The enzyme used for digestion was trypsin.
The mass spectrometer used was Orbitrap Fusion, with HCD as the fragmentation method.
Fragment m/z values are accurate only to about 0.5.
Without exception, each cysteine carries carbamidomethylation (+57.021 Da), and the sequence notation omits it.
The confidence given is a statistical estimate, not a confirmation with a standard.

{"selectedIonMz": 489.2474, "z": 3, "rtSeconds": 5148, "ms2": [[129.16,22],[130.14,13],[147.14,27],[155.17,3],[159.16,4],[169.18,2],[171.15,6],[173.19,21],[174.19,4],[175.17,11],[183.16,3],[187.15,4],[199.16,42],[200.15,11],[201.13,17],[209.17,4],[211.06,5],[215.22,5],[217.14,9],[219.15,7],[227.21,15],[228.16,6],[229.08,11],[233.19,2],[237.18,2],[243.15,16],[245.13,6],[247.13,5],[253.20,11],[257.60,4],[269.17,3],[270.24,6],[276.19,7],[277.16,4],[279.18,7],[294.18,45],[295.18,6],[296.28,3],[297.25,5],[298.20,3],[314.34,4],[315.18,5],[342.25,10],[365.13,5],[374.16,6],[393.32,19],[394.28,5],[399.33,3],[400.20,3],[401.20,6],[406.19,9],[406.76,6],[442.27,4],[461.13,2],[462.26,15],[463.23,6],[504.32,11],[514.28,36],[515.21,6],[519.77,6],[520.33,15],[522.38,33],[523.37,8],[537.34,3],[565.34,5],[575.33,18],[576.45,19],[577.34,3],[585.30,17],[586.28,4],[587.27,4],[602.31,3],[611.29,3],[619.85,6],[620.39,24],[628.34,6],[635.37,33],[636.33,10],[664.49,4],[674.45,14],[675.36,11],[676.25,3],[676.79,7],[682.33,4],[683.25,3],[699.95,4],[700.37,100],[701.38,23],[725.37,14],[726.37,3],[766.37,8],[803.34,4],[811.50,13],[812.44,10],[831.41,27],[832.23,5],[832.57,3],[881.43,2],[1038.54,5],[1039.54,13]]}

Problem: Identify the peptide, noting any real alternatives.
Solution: LREDADMLEVFK
Confidence: 99%

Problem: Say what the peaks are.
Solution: 129.16 [y1-H2O], 147.14 [y1], 253.20 [b2-NH3], 270.24 [b2], 276.19 [y2-H2O], 294.18 [y2], 393.32 [y3], 394.28 [y3 iso1], 399.33 [b3], 504.32 [y4-H2O], 514.28 [b4], 515.21 [b4 iso1], 522.38 [y4], 523.37 [y4 iso1], 537.34 [b9²⁺], 585.30 [b5], 586.28 [b5 iso1], 635.37 [y5], 636.33 [y5 iso1], 682.33 [b6-H2O], 700.37 [b6], 701.38 [b6 iso1], 766.37 [y6], 831.41 [b7], 832.23 [b7 iso1], 881.43 [y7]

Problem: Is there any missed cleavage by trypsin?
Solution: Yes, 1; the enzyme did not cut after R2.

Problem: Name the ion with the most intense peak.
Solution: At m/z 700.37 the ion is b6, which denotes the first 6 residues (LREDAD), charge 1+.

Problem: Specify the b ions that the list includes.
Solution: b2, b3, b4, b5, b6, b7 and b9.

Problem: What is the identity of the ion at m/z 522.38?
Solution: m/z 522.38, ion y4, the last 4 residues (EVFK), charge 1+.